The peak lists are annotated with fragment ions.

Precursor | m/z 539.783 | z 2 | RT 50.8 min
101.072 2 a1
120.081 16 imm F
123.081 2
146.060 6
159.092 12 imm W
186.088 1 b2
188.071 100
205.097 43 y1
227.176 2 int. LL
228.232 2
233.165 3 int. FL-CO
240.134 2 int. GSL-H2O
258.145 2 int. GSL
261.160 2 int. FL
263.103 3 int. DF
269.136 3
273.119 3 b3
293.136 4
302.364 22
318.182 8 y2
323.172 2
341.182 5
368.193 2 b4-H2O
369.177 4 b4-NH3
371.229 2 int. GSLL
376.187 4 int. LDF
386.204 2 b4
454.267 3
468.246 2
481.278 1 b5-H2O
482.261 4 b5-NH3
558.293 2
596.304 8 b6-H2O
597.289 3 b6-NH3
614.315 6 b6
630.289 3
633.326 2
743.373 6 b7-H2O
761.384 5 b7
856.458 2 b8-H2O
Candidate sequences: {"QGSLLDFLW": 0.99}
Modifications: none
Formula: C52H75N11O14
Calculated monoisotopic mass: 1077.5495 Da
Bonds covered: 6 of 8
Source protein: NADH-quinone oxidoreductase subunit D (nuoD, Q5ZRU1)
Species: Legionella pneumophila
Neutral mass: 1077.551 Da
Specificity: one end was not made by the enzyme
Order not shown by the fragments: Q1-G2, L5-D6

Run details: The sample is from Legionella pneumophila. Protease used: trypsin. MS/MS on Q Exactive, fragmentation by HCD.